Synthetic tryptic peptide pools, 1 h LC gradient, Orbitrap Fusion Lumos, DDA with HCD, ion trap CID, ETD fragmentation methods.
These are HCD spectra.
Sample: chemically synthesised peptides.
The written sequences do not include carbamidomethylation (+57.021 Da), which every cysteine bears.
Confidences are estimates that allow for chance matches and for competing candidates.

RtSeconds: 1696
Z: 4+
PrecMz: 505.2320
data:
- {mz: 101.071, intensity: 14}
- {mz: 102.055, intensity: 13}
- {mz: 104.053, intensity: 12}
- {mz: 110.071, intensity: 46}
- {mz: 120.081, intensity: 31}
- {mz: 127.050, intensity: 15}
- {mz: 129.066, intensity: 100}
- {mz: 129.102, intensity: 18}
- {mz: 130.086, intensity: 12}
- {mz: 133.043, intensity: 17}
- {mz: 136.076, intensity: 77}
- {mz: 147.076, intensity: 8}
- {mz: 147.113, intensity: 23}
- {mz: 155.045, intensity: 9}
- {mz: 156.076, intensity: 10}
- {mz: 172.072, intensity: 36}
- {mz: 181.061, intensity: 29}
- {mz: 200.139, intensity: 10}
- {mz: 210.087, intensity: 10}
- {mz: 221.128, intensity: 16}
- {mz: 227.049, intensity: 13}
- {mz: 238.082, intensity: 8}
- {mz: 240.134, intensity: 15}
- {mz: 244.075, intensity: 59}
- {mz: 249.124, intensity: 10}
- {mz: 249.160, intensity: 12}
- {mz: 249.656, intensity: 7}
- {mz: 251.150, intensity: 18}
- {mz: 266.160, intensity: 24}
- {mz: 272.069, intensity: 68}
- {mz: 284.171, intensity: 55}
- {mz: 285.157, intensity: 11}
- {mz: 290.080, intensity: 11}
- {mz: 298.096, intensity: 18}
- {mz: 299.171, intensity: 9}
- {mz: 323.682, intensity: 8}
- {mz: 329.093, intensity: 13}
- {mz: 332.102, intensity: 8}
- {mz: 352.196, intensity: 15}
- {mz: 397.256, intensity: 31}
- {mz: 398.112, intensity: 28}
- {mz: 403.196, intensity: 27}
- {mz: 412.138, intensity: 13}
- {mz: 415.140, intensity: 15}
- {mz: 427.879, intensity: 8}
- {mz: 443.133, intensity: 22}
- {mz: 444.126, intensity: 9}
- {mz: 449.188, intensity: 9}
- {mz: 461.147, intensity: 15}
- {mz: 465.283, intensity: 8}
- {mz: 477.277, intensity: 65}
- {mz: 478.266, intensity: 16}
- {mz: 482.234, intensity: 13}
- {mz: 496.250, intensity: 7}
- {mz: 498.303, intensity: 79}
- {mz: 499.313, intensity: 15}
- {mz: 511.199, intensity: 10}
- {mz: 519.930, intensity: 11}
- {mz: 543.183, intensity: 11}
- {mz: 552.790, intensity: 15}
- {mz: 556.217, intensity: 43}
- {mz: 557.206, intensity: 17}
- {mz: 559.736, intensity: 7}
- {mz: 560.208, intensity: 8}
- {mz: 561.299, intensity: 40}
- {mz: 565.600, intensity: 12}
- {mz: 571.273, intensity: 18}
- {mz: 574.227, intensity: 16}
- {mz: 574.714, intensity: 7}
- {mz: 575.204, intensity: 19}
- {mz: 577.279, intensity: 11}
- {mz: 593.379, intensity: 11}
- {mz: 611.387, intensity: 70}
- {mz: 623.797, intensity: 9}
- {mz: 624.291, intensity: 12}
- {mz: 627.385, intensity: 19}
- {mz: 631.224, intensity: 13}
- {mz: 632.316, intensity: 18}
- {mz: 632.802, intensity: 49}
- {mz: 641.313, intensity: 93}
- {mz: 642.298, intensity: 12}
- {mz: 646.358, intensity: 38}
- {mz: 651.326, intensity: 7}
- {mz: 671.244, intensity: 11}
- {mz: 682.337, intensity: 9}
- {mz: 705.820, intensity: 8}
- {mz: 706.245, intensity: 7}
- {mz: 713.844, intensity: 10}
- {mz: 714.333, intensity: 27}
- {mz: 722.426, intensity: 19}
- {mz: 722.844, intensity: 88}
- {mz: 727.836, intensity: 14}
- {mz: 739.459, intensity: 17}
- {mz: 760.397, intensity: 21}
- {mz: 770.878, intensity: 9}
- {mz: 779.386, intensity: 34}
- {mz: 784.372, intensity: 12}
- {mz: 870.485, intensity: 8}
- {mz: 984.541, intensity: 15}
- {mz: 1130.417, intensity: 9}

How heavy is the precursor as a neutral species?
Result 2016.899 Da; calc: (m/z − 1.00728) × 4.

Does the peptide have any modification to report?
No, nothing to report.

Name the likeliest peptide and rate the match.
ECGNLYCHNMQLTLHK
Probability: 99%

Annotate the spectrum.
147.113 = y1 | 284.171 = y2 | 397.256 = y3 | 498.303 = y4 | 249.656 = y4 2+ | 611.387 = y5 | 870.485 = y7 | 984.541 = y8 | 561.299 = y9 2+ | 641.313 = y10 2+ | 427.879 = y10 3+ | 722.844 = y11 2+ | 482.234 = y11 3+ | 779.386 = y12 2+ | 519.930 = y12 3+ | 290.080 = b2 | 461.147 = b4 | 574.227 = b5 | 574.714 = b9 2+ | 129.102 = y1-H2O | 130.086 = y1-NH3 | 266.160 = y2-H2O | 593.379 = y5-H2O | 722.426 = y6-NH3 | 552.790 = y9-NH3 2+ | 632.316 = y10-H2O 2+ | 632.802 = y10-NH3 2+ | 713.844 = y11-H2O 2+ | 714.333 = y11-NH3 2+ | 770.878 = y12-NH3 2+ | 272.069 = b2-H2O | 329.093 = b3-H2O | 443.133 = b4-H2O | 556.217 = b5-H2O | 557.206 = b5-NH3 | 1130.417 = b9-H2O | 631.224 = b10-H2O 2+ | 102.055 = a1 | 172.072 = int(GN) | 251.150 = int(LH) | 285.157 = int(GNL) | 298.096 = int(CH) | 332.102 = int(CGN) | 352.196 = int(TLH) | 412.138 = int(CHN) | 465.283 = int(LTLH) | 543.183 = int(CHNM) | 575.204 = int(YCHN) | 101.071 = Imm-Q | 104.053 = Imm-M | 110.071 = Imm-H | 133.043 = Imm-C(cam) | 136.076 = Imm-Y | 499.313 = y4 isotope

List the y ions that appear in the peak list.
y1, y2, y3, y4, y5, y7, y8, y9, y10, y11 and y12.

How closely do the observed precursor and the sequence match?
The calculated value is m/z 505.2315, and the resulting error is +1.0 ppm.